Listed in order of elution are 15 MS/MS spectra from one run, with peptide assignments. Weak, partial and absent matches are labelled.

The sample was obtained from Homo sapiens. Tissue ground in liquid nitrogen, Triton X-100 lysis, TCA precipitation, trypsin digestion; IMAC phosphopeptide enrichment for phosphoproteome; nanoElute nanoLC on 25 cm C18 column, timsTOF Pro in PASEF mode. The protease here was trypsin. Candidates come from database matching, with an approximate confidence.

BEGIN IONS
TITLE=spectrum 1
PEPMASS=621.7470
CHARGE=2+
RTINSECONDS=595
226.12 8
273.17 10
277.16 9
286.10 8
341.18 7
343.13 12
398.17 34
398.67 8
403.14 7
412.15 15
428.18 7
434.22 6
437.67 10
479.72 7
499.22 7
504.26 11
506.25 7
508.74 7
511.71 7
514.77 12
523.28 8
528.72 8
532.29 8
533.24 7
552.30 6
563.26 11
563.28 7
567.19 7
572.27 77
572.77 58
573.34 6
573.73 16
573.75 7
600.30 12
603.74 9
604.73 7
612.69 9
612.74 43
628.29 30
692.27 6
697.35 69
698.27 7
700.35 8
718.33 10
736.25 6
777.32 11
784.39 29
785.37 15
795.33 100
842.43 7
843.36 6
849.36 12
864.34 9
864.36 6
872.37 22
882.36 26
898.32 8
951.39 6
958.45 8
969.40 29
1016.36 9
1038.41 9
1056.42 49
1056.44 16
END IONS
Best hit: GESSSPS[Phospho]PSAEK
Chance of being right: 70%
Other candidates: GESSSPSPS[Phospho]AEK - 30%
Taxon: Homo sapiens
Labelled peaks (first sequence): 434.22 [y4] | 698.27 [y6 +S[Phospho]P] | 795.33 [y7 +P] | 398.17 [y7^2+] | 882.36 [y8 +S] | 969.40 [y9 +S] | 1056.42 [y10 +S] | 528.72 [y10^2+] | 600.30 [y6-H3PO4] | 697.35 [y7-H3PO4] | 777.32 [y7-H2O] | 784.39 [y8-H3PO4] | 864.36 [y8-H2O] | 951.39 [y9-H2O] | 958.45 [y10-H3PO4] | 1038.41 [y10-H2O] | 479.72 [y10-H3PO4^2+] | 343.13 [b4-H2O] | 572.77 [parent-H3PO4^2+] | 612.74 [parent-H2O^2+]

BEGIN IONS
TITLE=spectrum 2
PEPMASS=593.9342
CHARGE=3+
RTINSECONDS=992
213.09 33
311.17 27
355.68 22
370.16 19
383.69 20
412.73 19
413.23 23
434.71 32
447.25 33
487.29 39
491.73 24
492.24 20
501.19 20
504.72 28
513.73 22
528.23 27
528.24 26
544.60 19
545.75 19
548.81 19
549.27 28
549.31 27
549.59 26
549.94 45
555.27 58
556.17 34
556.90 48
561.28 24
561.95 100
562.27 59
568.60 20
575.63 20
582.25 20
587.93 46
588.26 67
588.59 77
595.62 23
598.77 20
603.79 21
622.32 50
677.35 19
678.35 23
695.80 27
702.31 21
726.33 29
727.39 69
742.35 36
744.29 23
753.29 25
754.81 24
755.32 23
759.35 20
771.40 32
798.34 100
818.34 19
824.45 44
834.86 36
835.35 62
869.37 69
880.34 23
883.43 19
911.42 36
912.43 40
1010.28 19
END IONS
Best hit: [Gln->pyro-Glu]-QKHEYELNST[Phospho]PDKK
Chance of being right: 75%
Other candidates: [Gln->pyro-Glu]-QKHEYELNS[Phospho]TPDKK - 15%
Taxon: Homo sapiens
Labelled peaks (first sequence): 487.29 [y4] | 755.32 [y6 +ST[Phospho]] | 869.37 [y7 +N] | 491.73 [y8^2+ +L] | 702.31 [y11^2+ +EYE] | 798.34 [b6] | 911.42 [b7 +L] | 753.29 [b12^2+] | 771.40 [y7-H3PO4] | 504.72 [b8-NH3^2+] | 744.29 [b12-H2O^2+] | 561.28 [parent-H3PO4^3+] | 587.93 [parent-H2O^3+] | 588.26 [parent-NH3^3+] | 912.43 [b7 13C]

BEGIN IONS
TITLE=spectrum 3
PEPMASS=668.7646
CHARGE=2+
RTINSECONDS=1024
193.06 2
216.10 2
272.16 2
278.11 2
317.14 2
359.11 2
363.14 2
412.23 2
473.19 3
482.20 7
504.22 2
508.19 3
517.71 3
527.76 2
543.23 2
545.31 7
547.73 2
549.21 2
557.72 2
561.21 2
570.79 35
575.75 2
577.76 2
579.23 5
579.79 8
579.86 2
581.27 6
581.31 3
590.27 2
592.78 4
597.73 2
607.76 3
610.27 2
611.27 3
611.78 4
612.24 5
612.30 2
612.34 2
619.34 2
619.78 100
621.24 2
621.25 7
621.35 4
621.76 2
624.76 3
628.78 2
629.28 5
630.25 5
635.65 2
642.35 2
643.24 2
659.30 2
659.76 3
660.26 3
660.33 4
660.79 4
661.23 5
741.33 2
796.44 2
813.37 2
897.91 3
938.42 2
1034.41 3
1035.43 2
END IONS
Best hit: S[Phospho]RSVS[Phospho]DSSVPR
Chance of being right: 70%
Other candidates: SRS[Phospho]VS[Phospho]DSSVPR - 15%
Taxon: Homo sapiens
Labelled peaks (first sequence): 545.31 [y5] | 660.33 [y6 +D] | 412.23 [b4-H3PO4] | 579.23 [b5-H3PO4] | 619.78 [parent-H3PO4^2+] | 659.76 [parent-H2O^2+] | 660.26 [parent-NH3^2+]

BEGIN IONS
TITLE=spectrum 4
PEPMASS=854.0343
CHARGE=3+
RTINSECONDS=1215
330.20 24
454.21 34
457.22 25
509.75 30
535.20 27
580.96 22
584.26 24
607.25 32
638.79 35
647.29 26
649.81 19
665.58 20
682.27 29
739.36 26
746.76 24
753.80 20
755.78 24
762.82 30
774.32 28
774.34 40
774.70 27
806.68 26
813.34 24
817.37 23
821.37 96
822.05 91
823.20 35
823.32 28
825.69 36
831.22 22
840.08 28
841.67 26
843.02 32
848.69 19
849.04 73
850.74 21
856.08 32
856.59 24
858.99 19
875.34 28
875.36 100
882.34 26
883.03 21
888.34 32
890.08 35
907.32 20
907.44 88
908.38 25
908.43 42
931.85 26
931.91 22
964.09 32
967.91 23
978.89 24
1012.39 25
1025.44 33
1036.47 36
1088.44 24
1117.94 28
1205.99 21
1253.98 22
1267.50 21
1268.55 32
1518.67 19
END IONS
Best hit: AAKDS[Phospho]QGDTEALQEEPSHQEGPR
Chance of being right: 45%
Other candidates: AAKDSQGDT[Phospho]EALQEEPSHQEGPR - 10%
Labelled peaks (first sequence): 907.44 [y8] | 1036.47 [y9 +E] | 647.29 [y11^2+ +QE] | 739.36 [y13^2+ +AL] | 1267.50 [b12] | 762.82 [b14^2+ +QE] | 509.75 [y9-H2O^2+] | 638.79 [y11-NH3^2+] | 931.91 [y17-NH3^2+] | 535.20 [b5-H2O] | 753.80 [b14-H2O^2+] | 978.89 [b18-H2O^2+] | 821.37 [parent-H3PO4^3+]

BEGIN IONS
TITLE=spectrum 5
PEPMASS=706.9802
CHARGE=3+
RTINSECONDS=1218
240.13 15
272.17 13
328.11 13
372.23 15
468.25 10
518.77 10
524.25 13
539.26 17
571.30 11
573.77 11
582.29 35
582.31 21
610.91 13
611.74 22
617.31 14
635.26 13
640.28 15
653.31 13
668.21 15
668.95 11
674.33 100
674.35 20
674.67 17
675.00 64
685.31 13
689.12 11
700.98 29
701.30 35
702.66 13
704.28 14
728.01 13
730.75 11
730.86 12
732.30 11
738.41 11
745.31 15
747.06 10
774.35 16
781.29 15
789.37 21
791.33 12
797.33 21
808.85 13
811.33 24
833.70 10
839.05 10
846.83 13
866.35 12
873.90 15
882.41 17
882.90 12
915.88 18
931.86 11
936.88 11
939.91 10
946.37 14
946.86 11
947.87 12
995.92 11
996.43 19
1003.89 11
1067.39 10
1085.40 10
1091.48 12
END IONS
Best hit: KEIQNGNLHES[Phospho]DSESVPR
Chance of being right: 90%
Error: -9.0 ppm; Taxon: Homo sapiens
Labelled peaks: 272.17 [y2 +PR] | 674.35 [y6] | 789.37 [y7 +D] | 1085.40 [y9 +ES[Phospho]] | 611.74 [y10^2+ +H] | 995.92 [y17^2+] | 582.29 [b10^2+] | 1067.39 [y9-H2O] | 745.31 [y13-NH3^2+] | 882.41 [y16-H3PO4^2+] | 240.13 [b2-H2O] | 653.31 [b6-NH3] | 573.77 [b10-NH3^2+] | 866.35 [b15-NH3^2+] | 915.88 [b16-NH3^2+] | 674.33 [parent-H3PO4^3+] | 700.98 [parent-H2O^3+] | 701.30 [parent-NH3^3+] | 996.43 [y17^2+ 13C]

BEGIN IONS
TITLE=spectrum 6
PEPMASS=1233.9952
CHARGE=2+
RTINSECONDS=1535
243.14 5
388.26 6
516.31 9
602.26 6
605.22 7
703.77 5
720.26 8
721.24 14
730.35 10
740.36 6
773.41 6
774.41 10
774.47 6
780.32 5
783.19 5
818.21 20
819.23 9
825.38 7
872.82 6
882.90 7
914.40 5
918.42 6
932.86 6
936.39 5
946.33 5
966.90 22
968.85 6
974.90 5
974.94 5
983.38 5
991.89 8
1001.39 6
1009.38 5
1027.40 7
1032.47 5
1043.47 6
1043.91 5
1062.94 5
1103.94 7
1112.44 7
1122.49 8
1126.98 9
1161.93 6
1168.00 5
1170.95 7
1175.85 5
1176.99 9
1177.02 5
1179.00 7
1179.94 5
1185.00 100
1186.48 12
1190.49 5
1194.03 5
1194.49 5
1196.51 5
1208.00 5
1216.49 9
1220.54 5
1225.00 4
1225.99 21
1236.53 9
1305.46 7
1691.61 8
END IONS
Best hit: YQEDS[Phospho]DPERSDYEEQQLQK
Chance of being right: 85%
Error: -4.1 ppm; Taxon: Homo sapiens
Labelled peaks: 388.26 [y3 +LQK] | 516.31 [y4 +Q] | 773.41 [y6 +EQ] | 825.38 [y13^2+] | 882.90 [y14^2+ +D] | 818.21 [b6] | 974.94 [y16-H3PO4^2+] | 605.22 [b5-H3PO4] | 720.26 [b6-H3PO4] | 946.33 [b8-H3PO4] | 1185.00 [parent-H3PO4^2+] | 1225.00 [parent-H2O^2+]

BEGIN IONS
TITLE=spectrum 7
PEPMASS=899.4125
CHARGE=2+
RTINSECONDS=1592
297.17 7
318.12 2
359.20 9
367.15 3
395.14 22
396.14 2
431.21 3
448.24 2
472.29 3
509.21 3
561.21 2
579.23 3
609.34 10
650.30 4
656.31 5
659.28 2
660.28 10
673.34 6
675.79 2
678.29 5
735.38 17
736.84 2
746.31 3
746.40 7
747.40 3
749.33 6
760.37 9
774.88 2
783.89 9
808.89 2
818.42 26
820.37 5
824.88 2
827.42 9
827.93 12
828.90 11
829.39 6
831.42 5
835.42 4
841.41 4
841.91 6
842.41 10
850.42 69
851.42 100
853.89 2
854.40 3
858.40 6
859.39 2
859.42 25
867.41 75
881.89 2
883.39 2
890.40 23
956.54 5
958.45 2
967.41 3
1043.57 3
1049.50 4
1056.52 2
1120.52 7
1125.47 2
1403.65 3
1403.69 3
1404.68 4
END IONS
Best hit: ARS[Phospho]PSVAAM[Oxidation]ASPQLC[Carbamidomethyl]R
Chance of being right: 99%
Error: +2.3 ppm; Taxon: Homo sapiens
Labelled peaks: 448.24 [y3 +LC[Carbamidomethyl]R] | 673.34 [y5 +PQ] | 760.37 [y6 +S] | 831.42 [y7 +A] | 1120.52 [y10 +AAM[Oxidation]] | 1403.69 [y13 +PSV] | 395.14 [b3 +ARS[Phospho]] | 579.23 [b5 +PS] | 678.29 [b6 +V] | 749.33 [b7 +A] | 820.37 [b8 +A] | 967.41 [b9 +M[Oxidation]] | 1125.47 [b11 +AS] | 675.79 [b13^2+ +PQ] | 318.12 [y2-NH3] | 431.21 [y3-NH3] | 656.31 [y5-NH3] | 1056.52 [y10-CH4SO] | 736.84 [y14-H3PO4^2+] | 297.17 [b3-H3PO4] | 561.21 [b5-H2O] | 660.28 [b6-H2O] | 367.15 [a3] | 650.30 [a6] | 850.42 [parent-H3PO4^2+] | 867.41 [parent-CH4SO^2+] | 890.40 [parent-H2O^2+]

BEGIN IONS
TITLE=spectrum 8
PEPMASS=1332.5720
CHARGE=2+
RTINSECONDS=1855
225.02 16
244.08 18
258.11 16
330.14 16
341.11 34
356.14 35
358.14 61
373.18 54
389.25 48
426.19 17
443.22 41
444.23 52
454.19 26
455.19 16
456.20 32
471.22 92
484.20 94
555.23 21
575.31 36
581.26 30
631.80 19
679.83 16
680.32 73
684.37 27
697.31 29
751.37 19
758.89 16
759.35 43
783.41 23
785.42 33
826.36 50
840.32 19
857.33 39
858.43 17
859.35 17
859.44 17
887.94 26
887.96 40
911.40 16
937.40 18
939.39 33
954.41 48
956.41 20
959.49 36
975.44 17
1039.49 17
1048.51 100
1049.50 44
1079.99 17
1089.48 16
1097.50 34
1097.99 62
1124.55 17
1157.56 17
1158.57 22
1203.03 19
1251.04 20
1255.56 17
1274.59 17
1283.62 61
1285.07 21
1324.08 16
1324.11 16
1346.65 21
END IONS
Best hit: AGDNIPEEQPVASTPTTVS[Phospho]DGENKK
Chance of being right: 90%
Error: -25.1 ppm; Taxon: Homo sapiens
Labelled peaks: 389.25 [y3 +NKK] | 575.31 [y5 +GE] | 857.33 [y7 +S[Phospho]D] | 956.41 [y8 +V] | 1255.56 [y11 +PTT] | 1097.50 [y20^2+] | 358.14 [b4] | 471.22 [b5 +I] | 697.31 [b7 +PE] | 826.36 [b8 +E] | 954.41 [b9 +Q] | 759.35 [y7-H3PO4] | 840.32 [y7-NH3] | 858.43 [y8-H3PO4] | 939.39 [y8-NH3] | 959.49 [y9-H3PO4] | 1157.56 [y11-H3PO4] | 911.40 [y17-NH3^2+] | 975.44 [y18-H2O^2+] | 1048.51 [y20-H3PO4^2+] | 341.11 [b4-NH3] | 454.19 [b5-NH3] | 937.40 [b9-NH3] | 1251.04 [b24-NH3^2+] | 330.14 [a4] | 443.22 [a5] | 1283.62 [parent-H3PO4^2+] | 1324.08 [parent-NH3^2+] | 258.11 [internal EQ] | 356.14 [internal PEE] | 484.20 [internal PEEQ] | 581.26 [internal PEEQP] | 680.32 [internal PEEQPV] | 1097.99 [y20^2+ 13C] | 1158.57 [y11-H3PO4 13C]

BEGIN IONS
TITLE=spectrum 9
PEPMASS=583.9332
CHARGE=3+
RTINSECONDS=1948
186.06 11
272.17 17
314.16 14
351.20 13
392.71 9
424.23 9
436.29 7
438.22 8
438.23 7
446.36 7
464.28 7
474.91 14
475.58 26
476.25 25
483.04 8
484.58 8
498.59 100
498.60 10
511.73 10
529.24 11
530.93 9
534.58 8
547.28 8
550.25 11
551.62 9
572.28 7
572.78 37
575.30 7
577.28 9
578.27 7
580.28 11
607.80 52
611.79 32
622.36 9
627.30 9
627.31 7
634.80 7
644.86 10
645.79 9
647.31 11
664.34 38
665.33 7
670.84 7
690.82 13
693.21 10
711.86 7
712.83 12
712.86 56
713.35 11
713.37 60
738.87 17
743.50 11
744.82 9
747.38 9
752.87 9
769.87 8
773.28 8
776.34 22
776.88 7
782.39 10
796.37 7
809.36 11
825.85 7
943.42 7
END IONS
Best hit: SAS[Phospho]PLALC[Carbamidomethyl]SRPEEPR
Chance of being right: 95%
Error: -7.9 ppm; Taxon: Homo sapiens
Labelled peaks: 272.17 [y2 +PR] | 627.31 [y5 +PEE] | 314.16 [y5^2+] | 572.28 [y9^2+] | 607.80 [y10^2+ +A] | 664.34 [y11^2+ +L] | 712.86 [y12^2+ +P] | 475.58 [y12^3+] | 796.37 [y13^2+ +S[Phospho]] | 747.38 [y13-H3PO4^2+] | 438.23 [b5-H3PO4] | 622.36 [b7-H3PO4] | 782.39 [b8-H3PO4] | 578.27 [parent-NH3^3+] | 713.37 [y12^2+ 13C]

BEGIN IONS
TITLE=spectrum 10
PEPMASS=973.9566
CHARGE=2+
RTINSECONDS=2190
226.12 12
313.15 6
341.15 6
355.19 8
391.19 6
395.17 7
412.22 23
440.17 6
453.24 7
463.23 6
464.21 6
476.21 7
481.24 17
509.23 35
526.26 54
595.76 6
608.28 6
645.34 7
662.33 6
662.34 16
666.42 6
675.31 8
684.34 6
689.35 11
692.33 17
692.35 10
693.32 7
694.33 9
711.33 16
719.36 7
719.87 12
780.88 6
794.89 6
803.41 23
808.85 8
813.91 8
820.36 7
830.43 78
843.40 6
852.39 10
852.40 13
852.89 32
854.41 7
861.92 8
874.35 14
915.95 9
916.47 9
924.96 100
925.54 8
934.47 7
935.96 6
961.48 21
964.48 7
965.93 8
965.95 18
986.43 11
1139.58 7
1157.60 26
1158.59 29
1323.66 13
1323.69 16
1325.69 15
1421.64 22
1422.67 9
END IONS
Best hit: KDPANPS[Phospho]PVMPGIATSER
Chance of being right: 90%
Error: +0.9 ppm; Taxon: Homo sapiens
Labelled peaks: 391.19 [y3 +SER] | 830.43 [y8] | 961.48 [y9 +M] | 481.24 [y9^2+] | 1157.60 [y11 +PV] | 1421.64 [y13 +PS[Phospho]] | 711.33 [y13^2+] | 412.22 [b4] | 526.26 [b5 +N] | 986.43 [b9] | 1139.58 [y11-H2O] | 662.34 [y13-H3PO4^2+] | 719.36 [y14-H3PO4^2+] | 803.41 [y16-H3PO4^2+] | 226.12 [b2-H2O] | 509.23 [b5-NH3] | 692.33 [b7-H3PO4] | 924.96 [parent-H3PO4^2+] | 1158.59 [y11 13C]

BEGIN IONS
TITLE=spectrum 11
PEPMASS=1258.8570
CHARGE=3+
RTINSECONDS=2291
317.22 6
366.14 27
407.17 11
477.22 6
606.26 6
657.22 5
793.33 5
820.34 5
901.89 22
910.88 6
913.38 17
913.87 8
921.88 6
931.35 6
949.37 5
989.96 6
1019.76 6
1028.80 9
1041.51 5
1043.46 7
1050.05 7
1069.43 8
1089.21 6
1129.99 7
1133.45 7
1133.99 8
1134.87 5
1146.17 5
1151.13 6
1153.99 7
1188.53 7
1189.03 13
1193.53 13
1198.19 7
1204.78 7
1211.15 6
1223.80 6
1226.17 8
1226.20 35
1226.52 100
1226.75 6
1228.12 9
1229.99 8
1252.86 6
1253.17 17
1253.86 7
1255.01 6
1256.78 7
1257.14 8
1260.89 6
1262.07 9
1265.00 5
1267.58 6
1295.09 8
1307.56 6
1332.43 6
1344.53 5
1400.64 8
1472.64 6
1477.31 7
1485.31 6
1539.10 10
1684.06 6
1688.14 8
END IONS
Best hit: SHQHC[Carbamidomethyl]YSWSDESLSM[Oxidation]TQSETTSDQSDIEGRIR isolated at M+1
Chance of being right: 45%
Labelled peaks: 1472.64 [y26-NH3^2+] | 1252.86 [parent-NH3^3+]

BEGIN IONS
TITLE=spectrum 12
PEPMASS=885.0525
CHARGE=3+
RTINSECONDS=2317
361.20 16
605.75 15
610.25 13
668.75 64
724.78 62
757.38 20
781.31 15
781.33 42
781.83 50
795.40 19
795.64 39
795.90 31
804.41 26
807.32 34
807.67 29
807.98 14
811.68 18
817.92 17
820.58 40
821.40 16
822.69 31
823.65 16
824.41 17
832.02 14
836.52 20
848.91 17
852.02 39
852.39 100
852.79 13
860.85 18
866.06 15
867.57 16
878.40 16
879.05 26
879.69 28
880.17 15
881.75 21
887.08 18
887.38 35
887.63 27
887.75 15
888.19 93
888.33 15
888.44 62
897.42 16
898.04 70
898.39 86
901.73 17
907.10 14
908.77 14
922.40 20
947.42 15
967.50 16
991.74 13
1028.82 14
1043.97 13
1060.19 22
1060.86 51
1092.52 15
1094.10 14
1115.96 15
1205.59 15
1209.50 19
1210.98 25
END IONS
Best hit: T[Phospho]RSVEDDEEGHLIC[Carbamidomethyl]QSGDVLSAR
Chance of being right: 45%
Other candidates: TRS[Phospho]VEDDEEGHLIC[Carbamidomethyl]QSGDVLSAR - 10%
Labelled peaks (first sequence): 804.41 [y8] | 1092.52 [y10 +C[Carbamidomethyl]Q] | 1205.59 [y11 +I] | 821.40 [y15^2+] | 724.78 [b12^2+] | 781.33 [b13^2+ +I] | 852.39 [parent-H3PO4^3+] | 879.05 [parent-H2O^3+] | 781.83 [b13^2+ 13C]

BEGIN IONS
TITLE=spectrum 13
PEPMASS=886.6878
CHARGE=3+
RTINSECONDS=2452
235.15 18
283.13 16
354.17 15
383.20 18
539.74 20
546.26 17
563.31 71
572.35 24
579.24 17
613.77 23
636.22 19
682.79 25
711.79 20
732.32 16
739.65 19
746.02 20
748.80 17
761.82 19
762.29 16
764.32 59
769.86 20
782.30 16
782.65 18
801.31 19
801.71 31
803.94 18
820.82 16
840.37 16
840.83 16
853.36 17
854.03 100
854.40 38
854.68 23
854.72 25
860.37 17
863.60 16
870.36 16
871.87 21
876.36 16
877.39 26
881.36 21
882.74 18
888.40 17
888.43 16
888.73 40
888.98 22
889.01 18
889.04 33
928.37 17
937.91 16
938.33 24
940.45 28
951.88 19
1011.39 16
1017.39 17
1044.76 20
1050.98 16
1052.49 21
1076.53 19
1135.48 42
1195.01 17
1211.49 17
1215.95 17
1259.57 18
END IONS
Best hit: VKDEFSDLS[Phospho]EGDVLS[Phospho]EDENDKK
Chance of being right: 30%
Other candidates: VKDEFS[Phospho]DLSEGDVLS[Phospho]EDENDKK - 20%; YRQIRPC[Carbamidomethyl]TSLSDGEEDEDDEDE - 10%
Labelled peaks (first sequence): 877.39 [y7] | 579.24 [y9^2+ +LS[Phospho]] | 1215.95 [y20^2+] | 860.37 [y7-NH3] | 870.36 [y15-H3PO4^2+] | 1011.39 [y17-H2O^2+] | 854.03 [parent-H3PO4^3+]

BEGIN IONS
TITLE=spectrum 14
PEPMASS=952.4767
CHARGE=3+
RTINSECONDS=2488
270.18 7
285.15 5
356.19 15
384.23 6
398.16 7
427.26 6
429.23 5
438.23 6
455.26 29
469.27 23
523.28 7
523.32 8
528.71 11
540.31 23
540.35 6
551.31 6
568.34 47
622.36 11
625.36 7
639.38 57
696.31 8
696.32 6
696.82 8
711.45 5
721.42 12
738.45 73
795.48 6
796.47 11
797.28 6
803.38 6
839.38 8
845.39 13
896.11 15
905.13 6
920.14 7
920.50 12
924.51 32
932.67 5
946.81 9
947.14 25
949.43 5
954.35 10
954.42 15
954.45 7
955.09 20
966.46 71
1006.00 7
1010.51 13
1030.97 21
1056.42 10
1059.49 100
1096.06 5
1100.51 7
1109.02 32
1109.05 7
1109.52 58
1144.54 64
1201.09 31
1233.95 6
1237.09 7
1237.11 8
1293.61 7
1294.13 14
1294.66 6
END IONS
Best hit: VAVNALAVGEPGTASKPAS[Phospho]PIGGPTQEEK
Chance of being right: 85%
Other candidates: VAVNALAVGEPGTAS[Phospho]KPASPIGGPTQEEK - 5%
Error: -1.1 ppm; Taxon: Homo sapiens
Labelled peaks (first sequence): 845.39 [y8] | 803.38 [y15^2+] | 966.46 [y19^2+] | 1030.97 [y20^2+ +E] | 1059.49 [y21^2+ +G] | 1109.02 [y22^2+ +V] | 1144.54 [y23^2+ +A] | 1201.09 [y24^2+ +L] | 1293.61 [y26^2+ +NA] | 270.18 [b3 +VAV] | 384.23 [b4 +N] | 455.26 [b5 +A] | 568.34 [b6 +L] | 639.38 [b7 +A] | 738.45 [b8 +V] | 795.48 [b9 +G] | 924.51 [b10 +E] | 1006.00 [b21^2+] | 1010.51 [y21-H3PO4^2+] | 1100.51 [y22-NH3^2+] | 438.23 [b5-NH3] | 551.31 [b6-NH3] | 622.36 [b7-NH3] | 721.42 [b8-NH3] | 540.35 [a6] | 946.81 [parent-NH3^3+] | 285.15 [internal AVN] | 356.19 [internal AVNA] | 523.28 [internal PIGGPT] | 947.14 [parent-NH3^3+ 13C] | 1109.52 [y22^2+ 13C] | 1294.13 [y26^2+ 13C]

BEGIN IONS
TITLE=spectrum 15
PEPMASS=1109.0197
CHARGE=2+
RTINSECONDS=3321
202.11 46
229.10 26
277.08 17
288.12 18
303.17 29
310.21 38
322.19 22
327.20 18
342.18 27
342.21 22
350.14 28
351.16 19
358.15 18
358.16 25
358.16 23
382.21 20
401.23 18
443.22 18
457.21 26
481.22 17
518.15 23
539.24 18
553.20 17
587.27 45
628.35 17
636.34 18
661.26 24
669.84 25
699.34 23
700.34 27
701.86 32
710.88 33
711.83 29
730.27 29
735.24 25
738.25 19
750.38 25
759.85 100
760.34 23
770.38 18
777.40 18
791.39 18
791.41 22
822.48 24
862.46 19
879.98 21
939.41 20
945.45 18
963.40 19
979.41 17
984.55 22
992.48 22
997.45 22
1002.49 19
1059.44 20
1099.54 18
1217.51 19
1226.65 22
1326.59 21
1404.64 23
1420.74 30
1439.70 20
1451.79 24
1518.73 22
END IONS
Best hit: EVEPMLPPSSS[Phospho]EPILVEQR
Chance of being right: 30%
Other candidates: EVEPMLPPSS[Phospho]SEPILVEQR - 15%; EVEPMLPPS[Phospho]SSEPILVEQR - 15%
Labelled peaks (first sequence): 303.17 [y2 +QR] | 1518.73 [y13] | 358.16 [b3 +EVE] | 699.34 [b6 +PML] | 1226.65 [y11-H3PO4] | 1404.64 [y12-NH3] | 1420.74 [y13-H3PO4] | 710.88 [y13-H3PO4^2+]